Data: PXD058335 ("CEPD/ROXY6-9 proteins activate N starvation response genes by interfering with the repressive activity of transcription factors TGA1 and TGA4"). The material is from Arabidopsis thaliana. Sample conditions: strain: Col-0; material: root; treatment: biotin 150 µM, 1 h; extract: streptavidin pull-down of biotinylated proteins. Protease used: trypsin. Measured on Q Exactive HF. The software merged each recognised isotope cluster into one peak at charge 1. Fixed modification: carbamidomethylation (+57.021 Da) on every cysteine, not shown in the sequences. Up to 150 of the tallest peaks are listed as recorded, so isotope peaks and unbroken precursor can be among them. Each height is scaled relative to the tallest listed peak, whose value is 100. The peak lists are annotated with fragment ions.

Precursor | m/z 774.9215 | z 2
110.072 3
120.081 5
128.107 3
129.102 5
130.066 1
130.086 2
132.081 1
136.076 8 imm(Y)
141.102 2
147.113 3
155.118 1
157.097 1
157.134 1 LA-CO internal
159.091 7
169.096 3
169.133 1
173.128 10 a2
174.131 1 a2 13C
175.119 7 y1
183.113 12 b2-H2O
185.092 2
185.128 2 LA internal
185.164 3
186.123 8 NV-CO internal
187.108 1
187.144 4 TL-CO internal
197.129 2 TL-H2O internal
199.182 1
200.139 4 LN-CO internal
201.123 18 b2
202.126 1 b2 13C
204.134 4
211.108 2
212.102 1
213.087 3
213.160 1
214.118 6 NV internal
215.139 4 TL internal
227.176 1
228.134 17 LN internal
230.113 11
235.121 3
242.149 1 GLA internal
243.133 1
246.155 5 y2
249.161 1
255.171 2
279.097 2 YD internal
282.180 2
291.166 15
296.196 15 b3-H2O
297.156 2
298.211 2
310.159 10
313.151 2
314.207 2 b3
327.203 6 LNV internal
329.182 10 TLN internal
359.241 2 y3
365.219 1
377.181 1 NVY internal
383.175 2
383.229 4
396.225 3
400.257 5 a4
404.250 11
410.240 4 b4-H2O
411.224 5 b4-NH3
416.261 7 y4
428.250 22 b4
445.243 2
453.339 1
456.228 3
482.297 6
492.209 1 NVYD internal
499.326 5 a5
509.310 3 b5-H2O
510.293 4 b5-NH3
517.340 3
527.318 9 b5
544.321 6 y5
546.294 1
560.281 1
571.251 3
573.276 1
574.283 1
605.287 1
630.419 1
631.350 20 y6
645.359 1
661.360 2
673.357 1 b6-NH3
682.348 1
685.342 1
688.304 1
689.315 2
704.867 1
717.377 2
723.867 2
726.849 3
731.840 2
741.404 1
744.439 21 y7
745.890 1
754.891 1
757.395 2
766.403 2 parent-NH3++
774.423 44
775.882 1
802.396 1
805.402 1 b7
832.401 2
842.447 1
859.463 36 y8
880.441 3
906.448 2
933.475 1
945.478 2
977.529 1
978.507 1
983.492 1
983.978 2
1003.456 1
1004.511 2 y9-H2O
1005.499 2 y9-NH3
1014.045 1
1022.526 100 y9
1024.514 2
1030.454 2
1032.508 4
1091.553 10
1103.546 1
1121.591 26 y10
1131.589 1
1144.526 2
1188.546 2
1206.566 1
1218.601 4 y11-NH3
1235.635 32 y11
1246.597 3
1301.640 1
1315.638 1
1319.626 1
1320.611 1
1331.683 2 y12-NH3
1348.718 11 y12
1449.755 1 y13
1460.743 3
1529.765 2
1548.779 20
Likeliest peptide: VTLNVYDLSQGLAR - secure, 99%
Modified residues: none; Calculated mass: 1547.8308 Da; Explained intensity: 62%; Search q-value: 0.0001; Observed mass: 1547.828 Da; Order not fixed by the main ion series: none